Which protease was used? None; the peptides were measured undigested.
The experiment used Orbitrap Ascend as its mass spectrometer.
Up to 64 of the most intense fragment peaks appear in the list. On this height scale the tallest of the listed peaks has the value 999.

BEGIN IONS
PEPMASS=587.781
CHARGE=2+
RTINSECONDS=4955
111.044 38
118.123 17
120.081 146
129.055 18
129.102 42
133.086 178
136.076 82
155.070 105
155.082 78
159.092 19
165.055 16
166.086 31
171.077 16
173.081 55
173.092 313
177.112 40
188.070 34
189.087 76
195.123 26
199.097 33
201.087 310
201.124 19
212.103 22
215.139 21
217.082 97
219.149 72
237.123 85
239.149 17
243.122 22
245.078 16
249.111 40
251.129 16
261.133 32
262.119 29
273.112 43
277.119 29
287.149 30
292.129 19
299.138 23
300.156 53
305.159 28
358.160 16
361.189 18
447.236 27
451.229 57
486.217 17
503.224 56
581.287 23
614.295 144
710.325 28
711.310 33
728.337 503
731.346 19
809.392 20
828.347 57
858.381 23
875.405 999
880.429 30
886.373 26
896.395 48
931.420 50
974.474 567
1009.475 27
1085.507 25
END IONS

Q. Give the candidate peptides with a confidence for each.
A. AEVFNYREF 0.99

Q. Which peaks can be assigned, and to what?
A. 166.09 (y1 +F), 451.23 (y3 +RE), 614.30 (y4 +Y), 728.34 (y5 +N), 875.41 (y6 +F), 974.47 (y7 +V), 201.09 (b2 +AE), 300.16 (b3 +V), 880.43 (b7), 1009.48 (b8 +E), 277.12 (y2-H2O), 299.14 (y4-NH3++), 710.33 (y5-H2O), 711.31 (y5-NH3), 858.38 (y6-NH3), 1085.51 (y8-H2O), 173.09 (a2), 262.12 (int(FN)), 361.19 (int(VFN)), 581.29 (int(FNYR)), 120.08 (imm F), 136.08 (imm Y)